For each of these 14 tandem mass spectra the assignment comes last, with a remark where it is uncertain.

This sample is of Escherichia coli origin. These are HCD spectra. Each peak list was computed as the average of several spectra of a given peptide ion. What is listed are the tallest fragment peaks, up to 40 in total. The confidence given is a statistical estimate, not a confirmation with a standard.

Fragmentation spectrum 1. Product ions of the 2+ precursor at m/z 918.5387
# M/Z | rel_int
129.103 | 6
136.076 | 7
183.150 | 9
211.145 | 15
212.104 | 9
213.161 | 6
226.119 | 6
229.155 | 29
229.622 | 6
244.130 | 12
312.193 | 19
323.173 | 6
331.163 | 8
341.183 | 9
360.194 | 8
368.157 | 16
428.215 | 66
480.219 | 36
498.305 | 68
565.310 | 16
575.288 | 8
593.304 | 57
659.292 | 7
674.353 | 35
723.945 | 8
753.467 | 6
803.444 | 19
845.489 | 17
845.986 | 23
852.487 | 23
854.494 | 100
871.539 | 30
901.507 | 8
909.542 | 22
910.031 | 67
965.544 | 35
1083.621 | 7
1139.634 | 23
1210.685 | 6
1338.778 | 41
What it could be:
- RLLDLAAPDIIVRNEK (0.90)
Elemental formula: C81H142N24O24
Explained intensity: 37%
Cleavages seen: 5 of 15
Protein: DNA-directed RNA polymerase subunit beta' (rpoC, P0A8T7)
Labelled peaks: 129.103 (y1-H2O); 213.161 (IV internal); 498.305 (b4); 723.945 (b13 2+); 753.467 (b7); 845.489 (b15 2+); 845.986 (b15 2+ M+1); 871.539 (y7); 909.542 (parent-H2O 2+); 910.031 (parent-NH3 2+); 965.544 (b9); 1083.621 (y9); 1338.778 (y12)

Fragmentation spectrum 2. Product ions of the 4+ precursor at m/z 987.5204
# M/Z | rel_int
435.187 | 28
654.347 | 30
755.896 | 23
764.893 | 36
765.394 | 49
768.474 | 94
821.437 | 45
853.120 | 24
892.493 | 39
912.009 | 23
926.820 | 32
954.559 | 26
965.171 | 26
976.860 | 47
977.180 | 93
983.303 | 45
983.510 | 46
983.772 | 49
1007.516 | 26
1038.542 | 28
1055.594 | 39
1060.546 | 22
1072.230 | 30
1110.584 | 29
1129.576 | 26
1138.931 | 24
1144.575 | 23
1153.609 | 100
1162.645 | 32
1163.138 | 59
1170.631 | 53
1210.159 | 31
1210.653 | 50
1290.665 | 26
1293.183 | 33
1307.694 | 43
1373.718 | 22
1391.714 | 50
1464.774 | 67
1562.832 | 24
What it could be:
- SGISFVDRSEVLTHIGNEMLAKGVVHDTWPQALIAR (0.90)
Elemental formula: C175H280N50O52S
Explained intensity: 48%
Cleavages seen: 10 of 35
Protein: PTS system galactitol-specific EIIA component (gatA, P69828)
Labelled peaks: 654.347 (y11 2+); 755.896 (b14-H2O 2+); 764.893 (b14 2+); 765.394 (b14 2+ M+1); 768.474 (y7); 821.437 (b15 2+); 954.559 (y8); 1055.594 (y9); 1060.546 (b29 3+); 1153.609 (y21 2+); 1170.631 (y10); 1210.159 (y22 2+); 1210.653 (y22 2+ M+1); 1290.665 (b12); 1307.694 (y11); 1373.718 (b13-H2O); 1391.714 (b13); 1562.832 (y14)

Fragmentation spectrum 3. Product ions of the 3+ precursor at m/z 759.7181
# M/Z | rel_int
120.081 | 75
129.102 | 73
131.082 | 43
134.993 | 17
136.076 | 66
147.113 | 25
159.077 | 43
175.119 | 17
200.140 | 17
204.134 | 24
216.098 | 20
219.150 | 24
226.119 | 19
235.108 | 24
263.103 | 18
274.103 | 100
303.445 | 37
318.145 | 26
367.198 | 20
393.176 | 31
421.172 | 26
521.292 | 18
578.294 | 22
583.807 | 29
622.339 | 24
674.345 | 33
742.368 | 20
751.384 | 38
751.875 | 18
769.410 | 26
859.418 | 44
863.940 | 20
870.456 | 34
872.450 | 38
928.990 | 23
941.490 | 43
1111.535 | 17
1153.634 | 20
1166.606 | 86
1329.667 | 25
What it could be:
- SADFLNTAKYPQATFTSTSVK (0.99)
Elemental formula: C102H157N25O34
Explained intensity: 73%
Cleavages seen: 12 of 20
Protein: Protein YceI (yceI, P0A8X2)
Labelled peaks: 120.081 (imm(F)); 129.102 (y1-H2O); 131.082 (a2); 136.076 (imm(Y)); 147.113 (y1); 159.077 (b2); 200.140 (AK internal); 216.098 (NT internal); 226.119 (PQ internal); 235.108 (DF-CO internal); 263.103 (DF internal); 274.103 (b3); 393.176 (a4); 421.172 (b4); 521.292 (y5); 583.807 (y11 2+); 622.339 (y6); 769.410 (y7); 863.940 (y16-NH3 2+); 870.456 (y8); 872.450 (y16 2+); 928.990 (y17 2+); 941.490 (y9); 1111.535 (b10); 1166.606 (y11); 1329.667 (y12)

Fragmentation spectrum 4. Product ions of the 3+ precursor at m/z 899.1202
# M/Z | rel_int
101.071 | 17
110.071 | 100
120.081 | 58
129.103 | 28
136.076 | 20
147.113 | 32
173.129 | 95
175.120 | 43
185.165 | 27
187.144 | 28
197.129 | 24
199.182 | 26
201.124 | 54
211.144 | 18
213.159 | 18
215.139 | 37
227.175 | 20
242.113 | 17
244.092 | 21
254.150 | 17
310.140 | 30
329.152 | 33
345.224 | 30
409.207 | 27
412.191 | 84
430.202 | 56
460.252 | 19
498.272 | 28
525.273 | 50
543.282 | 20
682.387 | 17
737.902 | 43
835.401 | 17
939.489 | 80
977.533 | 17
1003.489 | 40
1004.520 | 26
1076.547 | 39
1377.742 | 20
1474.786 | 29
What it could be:
- SIASTALN[Deamidated]EEGFPPDVIEAALAHVDK (0.90)
Elemental formula: C119H187N29O42
Explained intensity: 42%
Cleavages seen: 7 of 25
Protein: Prophage integrase IntA (intA, P32053)
Labelled peaks: 110.071 (imm(H)); 120.081 (imm(F)); 129.103 (y1-H2O); 147.113 (y1); 173.129 (a2); 201.124 (b2); 254.150 (b3-H2O); 310.140 (PPD internal); 409.207 (PPDV internal); 460.252 (b5); 498.272 (y4); 682.387 (y6); 737.902 (y14 2+); 1377.742 (y13); 1474.786 (y14)

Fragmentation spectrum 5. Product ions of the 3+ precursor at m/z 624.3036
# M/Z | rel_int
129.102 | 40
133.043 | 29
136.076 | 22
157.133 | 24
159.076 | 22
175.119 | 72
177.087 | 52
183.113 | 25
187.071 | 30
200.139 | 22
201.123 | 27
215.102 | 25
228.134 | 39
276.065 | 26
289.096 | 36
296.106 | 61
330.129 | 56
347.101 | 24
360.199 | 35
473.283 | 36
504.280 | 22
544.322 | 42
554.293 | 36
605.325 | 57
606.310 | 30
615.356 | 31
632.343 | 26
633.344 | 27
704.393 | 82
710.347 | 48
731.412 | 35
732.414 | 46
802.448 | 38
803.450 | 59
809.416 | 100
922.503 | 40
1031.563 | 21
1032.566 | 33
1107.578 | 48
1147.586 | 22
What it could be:
- SGVSHELVLNAIADC[Carbamidomethyl]QSA (0.90)
Elemental formula: C77H127N23O29S
Explained intensity: 26%
Cleavages seen: 5 of 17
Protein: 3-dehydroquinate synthase (aroB, P07639)
Labelled peaks: 133.043 (imm(C(cam))); 159.076 (y2-H2O); 177.087 (y2); 347.101 (ADC[Carbamidomethyl] internal); 554.293 (b11 2+); 710.347 (b7); 809.416 (b8); 922.503 (b9); 1107.578 (b11)

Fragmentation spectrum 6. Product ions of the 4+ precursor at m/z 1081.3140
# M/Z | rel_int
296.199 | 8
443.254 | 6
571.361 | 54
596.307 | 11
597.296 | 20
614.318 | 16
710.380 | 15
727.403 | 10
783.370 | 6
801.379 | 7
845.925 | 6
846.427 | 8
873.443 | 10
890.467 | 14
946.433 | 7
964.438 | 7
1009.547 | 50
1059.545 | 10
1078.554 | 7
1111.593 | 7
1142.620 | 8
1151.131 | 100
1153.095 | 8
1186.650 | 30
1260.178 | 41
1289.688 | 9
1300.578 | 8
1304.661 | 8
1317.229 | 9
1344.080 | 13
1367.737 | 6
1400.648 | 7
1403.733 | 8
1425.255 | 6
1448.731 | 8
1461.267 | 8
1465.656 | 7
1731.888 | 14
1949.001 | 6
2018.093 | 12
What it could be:
- SLIDNALYGTQQVADTLFAPSVPYANLGLKPSQYDPQKAK (0.90)
Elemental formula: C196H305N49O61
Explained intensity: 71%
Cleavages seen: 11 of 39
Protein: Nickel-binding periplasmic protein (nikA, P33590)
Labelled peaks: 296.199 (b3-H2O); 571.361 (y5); 596.307 (b6-H2O); 597.296 (b6-NH3); 614.318 (b6); 710.380 (b7-NH3); 727.403 (b7); 873.443 (b8-NH3); 890.467 (b8); 1009.547 (y18 2+); 1142.620 (y21-NH3 2+); 1151.131 (y21 2+); 1186.650 (y22 2+); 1260.178 (y23 2+); 1289.688 (y11); 1304.661 (b12); 1403.733 (b13); 2018.093 (y18)

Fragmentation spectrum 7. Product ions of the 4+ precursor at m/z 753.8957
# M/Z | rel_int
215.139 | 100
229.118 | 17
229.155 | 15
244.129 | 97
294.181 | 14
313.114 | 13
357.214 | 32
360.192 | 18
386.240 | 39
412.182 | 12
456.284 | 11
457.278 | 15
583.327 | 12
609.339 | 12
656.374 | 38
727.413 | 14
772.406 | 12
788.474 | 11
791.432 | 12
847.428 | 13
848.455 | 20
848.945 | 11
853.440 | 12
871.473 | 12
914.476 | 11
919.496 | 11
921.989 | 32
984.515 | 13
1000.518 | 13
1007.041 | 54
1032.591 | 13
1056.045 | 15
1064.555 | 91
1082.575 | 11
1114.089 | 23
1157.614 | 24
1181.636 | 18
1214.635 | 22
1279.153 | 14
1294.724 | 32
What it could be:
- SGVLVENSVDGLFNGMRDFILGRLEFK (0.90)
Elemental formula: C135H214N36O40S
Explained intensity: 51%
Cleavages seen: 12 of 26
Labelled peaks: 229.118 (VE internal); 244.129 (b3); 294.181 (y2); 357.214 (b4); 456.284 (b5); 791.432 (y13 2+); 848.455 (y14 2+); 848.945 (y14 2+ M+1); 921.989 (y15 2+); 1007.041 (y17 2+); 1056.045 (y18-NH3 2+); 1064.555 (y18 2+); 1114.089 (y19 2+); 1157.614 (y20 2+); 1214.635 (y21 2+); 1279.153 (y22 2+)

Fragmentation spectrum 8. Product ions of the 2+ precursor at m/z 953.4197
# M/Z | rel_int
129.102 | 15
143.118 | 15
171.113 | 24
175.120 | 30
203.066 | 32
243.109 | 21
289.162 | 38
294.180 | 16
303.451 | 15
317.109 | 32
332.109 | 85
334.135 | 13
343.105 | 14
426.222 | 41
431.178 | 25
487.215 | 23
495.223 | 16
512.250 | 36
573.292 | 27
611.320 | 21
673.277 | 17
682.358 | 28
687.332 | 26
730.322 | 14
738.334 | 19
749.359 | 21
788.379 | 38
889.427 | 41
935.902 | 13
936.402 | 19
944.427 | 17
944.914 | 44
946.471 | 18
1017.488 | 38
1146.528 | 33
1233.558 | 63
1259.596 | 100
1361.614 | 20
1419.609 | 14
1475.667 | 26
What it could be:
- SDEVNQSEQTTNFHNR (0.99)
Elemental formula: C76H116N26O32
Explained intensity: 58%
Cleavages seen: 14 of 15
Protein: Glutaminase 1 (glsA1, P77454)
Labelled peaks: 175.120 (y1); 203.066 (b2); 243.109 (NQ internal); 289.162 (y2); 332.109 (b3); 426.222 (y3); 431.178 (b4); 573.292 (y4); 673.277 (b6); 687.332 (y5); 738.334 (y12 2+); 788.379 (y6); 889.427 (y7); 944.914 (parent-NH3 2+); 1017.488 (y8); 1146.528 (y9); 1233.558 (y10); 1361.614 (y11); 1475.667 (y12)

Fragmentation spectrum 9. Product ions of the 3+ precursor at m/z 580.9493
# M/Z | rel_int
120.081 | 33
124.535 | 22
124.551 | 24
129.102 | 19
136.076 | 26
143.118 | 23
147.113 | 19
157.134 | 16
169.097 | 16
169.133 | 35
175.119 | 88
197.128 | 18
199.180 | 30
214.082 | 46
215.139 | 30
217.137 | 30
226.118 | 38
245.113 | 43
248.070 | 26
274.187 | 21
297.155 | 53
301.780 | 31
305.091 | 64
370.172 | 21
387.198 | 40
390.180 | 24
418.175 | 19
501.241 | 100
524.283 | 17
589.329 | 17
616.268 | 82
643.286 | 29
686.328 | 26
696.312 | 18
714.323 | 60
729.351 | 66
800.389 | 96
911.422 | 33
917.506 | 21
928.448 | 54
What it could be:
- SC[Carbamidomethyl]GLPAGAVQAIDNPDR (0.99)
Elemental formula: C71H117N23O26S
Explained intensity: 66%
Cleavages seen: 12 of 16
Protein: Gamma-glutamyl phosphate reductase (proA, P07004)
Labelled peaks: 169.097 (PA internal); 175.119 (y1); 226.118 (PAG internal); 248.070 (b2); 297.155 (PAGA internal); 305.091 (b3); 370.172 (y3-NH3); 387.198 (y3); 390.180 (a4); 418.175 (b4); 501.241 (y4); 524.283 (PAGAVQ internal); 616.268 (y5); 643.286 (b7); 686.328 (a8); 696.312 (b8-H2O); 714.323 (b8); 729.351 (y6); 800.389 (y7); 911.422 (y8-NH3); 928.448 (y8)

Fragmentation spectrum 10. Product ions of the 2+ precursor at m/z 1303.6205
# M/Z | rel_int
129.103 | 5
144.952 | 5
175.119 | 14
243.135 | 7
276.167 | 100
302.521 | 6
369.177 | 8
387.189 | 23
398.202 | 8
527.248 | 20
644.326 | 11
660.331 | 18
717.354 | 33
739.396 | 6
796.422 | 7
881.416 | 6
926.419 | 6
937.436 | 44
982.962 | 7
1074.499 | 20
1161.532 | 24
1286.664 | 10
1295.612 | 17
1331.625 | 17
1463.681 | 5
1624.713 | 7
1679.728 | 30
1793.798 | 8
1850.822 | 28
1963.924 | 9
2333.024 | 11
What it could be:
- SGLEVSALGLGC[Carbamidomethyl]MGLSHGYGPATDTR (0.90)
Elemental formula: C109H176N32O38S2
Explained intensity: 69%
Cleavages seen: 11 of 25
Labelled peaks: 175.119 (y1); 243.135 (LE internal); 276.167 (y2); 369.177 (b4-H2O); 387.189 (b4); 644.326 (b7); 660.331 (y6); 717.354 (y7); 739.396 (b8-H2O); 796.422 (b9-H2O); 937.436 (y9); 1074.499 (y10); 1161.532 (y11); 1331.625 (y13); 1679.728 (y16)

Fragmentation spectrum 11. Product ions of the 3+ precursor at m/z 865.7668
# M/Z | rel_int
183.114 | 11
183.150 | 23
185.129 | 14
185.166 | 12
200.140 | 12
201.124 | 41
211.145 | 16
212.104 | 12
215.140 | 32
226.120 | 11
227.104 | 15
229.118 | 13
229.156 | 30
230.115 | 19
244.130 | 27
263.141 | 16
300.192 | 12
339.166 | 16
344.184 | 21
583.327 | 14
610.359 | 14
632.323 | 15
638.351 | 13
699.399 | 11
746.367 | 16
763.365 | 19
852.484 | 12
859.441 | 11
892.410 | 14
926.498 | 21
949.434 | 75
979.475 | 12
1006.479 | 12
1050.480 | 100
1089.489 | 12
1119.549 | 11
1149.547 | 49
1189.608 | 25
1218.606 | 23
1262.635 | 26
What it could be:
- SIVSQLAFADGEVLVTGEM[Oxidation]NELEK (0.60)
Labelled peaks: 183.114 (b2-H2O); 201.124 (b2); 300.192 (b3); 610.359 (b6-H2O); 632.323 (y5); 699.399 (b7); 1218.606 (b12)

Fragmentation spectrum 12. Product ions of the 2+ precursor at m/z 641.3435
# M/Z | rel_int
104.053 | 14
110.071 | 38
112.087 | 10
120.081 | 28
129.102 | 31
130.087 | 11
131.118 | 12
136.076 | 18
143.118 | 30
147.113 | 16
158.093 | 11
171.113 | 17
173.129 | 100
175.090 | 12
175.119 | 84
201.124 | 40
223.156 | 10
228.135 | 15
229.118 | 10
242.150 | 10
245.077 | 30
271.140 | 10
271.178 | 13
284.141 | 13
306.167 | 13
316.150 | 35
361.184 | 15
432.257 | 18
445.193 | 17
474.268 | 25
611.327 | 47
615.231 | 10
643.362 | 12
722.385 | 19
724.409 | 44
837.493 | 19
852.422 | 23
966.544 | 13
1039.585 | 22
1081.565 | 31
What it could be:
- SLDEILHLADR (0.99)
Elemental formula: C55H92N16O19
Explained intensity: 62%
Cleavages seen: 8 of 10
Protein: Molybdenum import ATP-binding protein ModC (modC, P09833)
Labelled peaks: 110.071 (imm(H)); 112.087 (imm(R-NH3)); 158.093 (y1-NH3); 173.129 (a2); 175.119 (y1); 201.124 (b2); 229.118 (LD internal); 245.077 (DE internal); 306.167 (y5 2+); 316.150 (b3); 361.184 (y3); 445.193 (b4); 474.268 (y4); 611.327 (y5); 724.409 (y6); 837.493 (y7); 966.544 (y8); 1081.565 (y9)

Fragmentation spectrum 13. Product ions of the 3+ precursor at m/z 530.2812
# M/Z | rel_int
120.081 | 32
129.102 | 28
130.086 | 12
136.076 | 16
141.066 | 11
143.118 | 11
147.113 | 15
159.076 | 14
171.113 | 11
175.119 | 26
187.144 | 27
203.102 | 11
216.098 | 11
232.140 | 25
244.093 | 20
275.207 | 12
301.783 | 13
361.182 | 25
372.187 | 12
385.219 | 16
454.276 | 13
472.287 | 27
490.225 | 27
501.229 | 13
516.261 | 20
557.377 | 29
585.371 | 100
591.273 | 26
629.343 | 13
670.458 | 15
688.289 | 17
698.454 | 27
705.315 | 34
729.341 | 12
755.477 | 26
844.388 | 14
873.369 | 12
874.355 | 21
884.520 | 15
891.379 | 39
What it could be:
- RTLTLLGENTEEGR (0.99)
Elemental formula: C65H113N21O25
Explained intensity: 66%
Cleavages seen: 10 of 13
Protein: Probable protease SohB (sohB, P0AG14)
Labelled peaks: 143.118 (LG-CO internal); 171.113 (LG internal); 175.119 (y1); 216.098 (NT internal); 232.140 (y2); 244.093 (EN internal); 361.182 (y3); 454.276 (b4-H2O); 472.287 (b4); 490.225 (y4); 557.377 (a5); 585.371 (b5); 591.273 (y5); 670.458 (a6); 688.289 (y6-NH3); 698.454 (b6); 705.315 (y6); 755.477 (b7); 873.369 (y8-H2O); 874.355 (y8-NH3); 884.520 (b8); 891.379 (y8)

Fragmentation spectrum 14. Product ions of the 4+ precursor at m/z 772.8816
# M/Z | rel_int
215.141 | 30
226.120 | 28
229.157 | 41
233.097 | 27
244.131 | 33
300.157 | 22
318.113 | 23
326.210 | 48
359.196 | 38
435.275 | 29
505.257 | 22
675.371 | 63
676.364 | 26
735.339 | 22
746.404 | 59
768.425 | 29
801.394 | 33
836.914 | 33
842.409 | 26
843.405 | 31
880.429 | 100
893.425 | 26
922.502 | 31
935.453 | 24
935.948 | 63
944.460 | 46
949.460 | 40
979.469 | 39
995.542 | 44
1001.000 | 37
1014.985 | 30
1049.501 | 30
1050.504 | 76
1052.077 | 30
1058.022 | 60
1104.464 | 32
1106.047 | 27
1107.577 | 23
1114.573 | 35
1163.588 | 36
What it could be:
- SLTEMADLLNLQSAAETHLAHYEDFIR (0.90)
Elemental formula: C135H210N36O45S
Explained intensity: 54%
Cleavages seen: 12 of 26
Labelled peaks: 215.141 (LT internal); 300.157 (ADL internal); 318.113 (MAD internal); 435.275 (y3); 801.394 (y13 2+); 836.914 (y14 2+); 842.409 (y6); 843.405 (b8-H2O); 880.429 (y15 2+); 935.453 (y16-H2O 2+); 935.948 (y16-NH3 2+); 944.460 (y16 2+); 979.469 (y7); 1001.000 (y17 2+); 1049.501 (y18-NH3 2+); 1050.504 (y8); 1058.022 (y18 2+); 1106.047 (y19-NH3 2+); 1114.573 (y19 2+); 1163.588 (y9)